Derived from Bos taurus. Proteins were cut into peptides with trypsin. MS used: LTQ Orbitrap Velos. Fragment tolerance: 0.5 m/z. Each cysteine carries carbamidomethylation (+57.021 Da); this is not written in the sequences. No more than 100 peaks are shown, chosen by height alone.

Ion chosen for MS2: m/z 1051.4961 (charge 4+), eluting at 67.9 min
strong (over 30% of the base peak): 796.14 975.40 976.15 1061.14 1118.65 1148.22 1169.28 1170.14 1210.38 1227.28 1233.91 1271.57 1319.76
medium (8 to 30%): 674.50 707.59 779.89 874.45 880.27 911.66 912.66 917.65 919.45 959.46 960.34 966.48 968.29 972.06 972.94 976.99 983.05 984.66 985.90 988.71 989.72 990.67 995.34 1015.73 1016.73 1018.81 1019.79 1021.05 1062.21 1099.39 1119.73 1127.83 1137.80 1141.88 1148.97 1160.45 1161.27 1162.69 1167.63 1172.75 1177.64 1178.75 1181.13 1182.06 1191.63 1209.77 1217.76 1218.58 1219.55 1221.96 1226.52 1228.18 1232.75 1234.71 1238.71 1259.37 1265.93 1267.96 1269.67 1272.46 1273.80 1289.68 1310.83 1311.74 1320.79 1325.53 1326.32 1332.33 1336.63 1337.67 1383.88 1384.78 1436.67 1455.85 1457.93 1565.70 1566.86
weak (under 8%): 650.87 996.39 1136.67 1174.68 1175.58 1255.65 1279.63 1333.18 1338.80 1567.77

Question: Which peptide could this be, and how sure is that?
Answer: DLYLASVFHATAFEWDTDGNPFDQDIYGREELRSPK
Estimated probability: 99%
Close rivals: none

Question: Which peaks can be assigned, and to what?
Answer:
796.14: y13++
984.66: b17++
1061.14: y18++
1118.65: y19++
1127.83: b20++
1148.22: y29+++
1169.28: y20++
1210.38: y31+++
1218.58: b11
1219.55: b11 isotope
1226.52: y21++
1233.91: y32+++
1271.57: y33+++ or b12-H2O
1289.68: b12
1319.76: y22++
1436.67: b13
1457.93: y24++
1565.70: b14

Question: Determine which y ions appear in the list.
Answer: y13, y18, y19, y20, y21, y22, y24, y29, y31 and y32.

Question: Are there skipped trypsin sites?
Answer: 2, located after R29 and R33.